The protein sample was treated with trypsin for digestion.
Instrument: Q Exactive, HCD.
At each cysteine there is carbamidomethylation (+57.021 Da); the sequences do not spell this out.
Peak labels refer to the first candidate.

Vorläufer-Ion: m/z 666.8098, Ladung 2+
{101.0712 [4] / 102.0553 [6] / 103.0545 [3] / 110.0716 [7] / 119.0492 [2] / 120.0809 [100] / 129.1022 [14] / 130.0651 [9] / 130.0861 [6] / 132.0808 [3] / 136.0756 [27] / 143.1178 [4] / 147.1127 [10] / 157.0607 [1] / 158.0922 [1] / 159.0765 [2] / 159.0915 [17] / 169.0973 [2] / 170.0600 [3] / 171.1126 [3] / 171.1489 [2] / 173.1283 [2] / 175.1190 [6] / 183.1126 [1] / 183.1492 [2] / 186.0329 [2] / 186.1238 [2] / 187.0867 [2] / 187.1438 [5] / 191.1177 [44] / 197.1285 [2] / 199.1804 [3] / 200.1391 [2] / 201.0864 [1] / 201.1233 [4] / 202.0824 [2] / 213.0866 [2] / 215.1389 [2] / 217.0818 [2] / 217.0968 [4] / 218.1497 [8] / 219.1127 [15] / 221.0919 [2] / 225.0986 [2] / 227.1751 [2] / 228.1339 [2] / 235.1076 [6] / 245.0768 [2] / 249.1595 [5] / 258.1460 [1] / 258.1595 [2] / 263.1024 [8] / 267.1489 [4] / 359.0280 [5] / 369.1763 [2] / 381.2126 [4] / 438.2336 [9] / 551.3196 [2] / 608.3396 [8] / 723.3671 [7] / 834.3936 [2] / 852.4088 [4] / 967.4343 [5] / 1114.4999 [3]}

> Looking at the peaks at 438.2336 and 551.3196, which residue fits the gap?
Taking the difference yields 113.0860, in agreement with leucine or isoleucine (L/I), residue mass 113.0841.

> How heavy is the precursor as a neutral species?
With 1.00728 as the proton mass, (m/z − 1.00728) × 2 = 1331.605 Da.

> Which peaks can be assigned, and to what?
147.1127 is y1 +K; 218.1497 is y2 +A; 381.2126 is y3 +Y; 438.2336 is y4 +G; 551.3196 is y5 +I; 608.3396 is y6 +G; 723.3671 is y7 +N(+0.98); 852.4088 is y8 +E; 967.4343 is y9 +D; 1114.4999 is y10 +F; 219.1127 is b2 +AF; 129.1022 is y1-H2O; 130.0861 is y1-NH3; 200.1391 is y2-H2O; 201.1233 is y2-NH3; 834.3936 is y8-H2O; 191.1177 is a2; 143.1178 is int. GI-CO; 171.1126 is int. GI; 217.0818 is int. DE-CO; 221.0919 is int. GY; 228.1339 is int. GIG; 235.1076 is int. YA; 245.0768 is int. DE; 263.1024 is int. FD; 102.0553 is immonium E; 120.0809 is immonium F; 136.0756 is immonium Y

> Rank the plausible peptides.
  AFFDEN(+0.98)GIGYAK (prob. 0.99)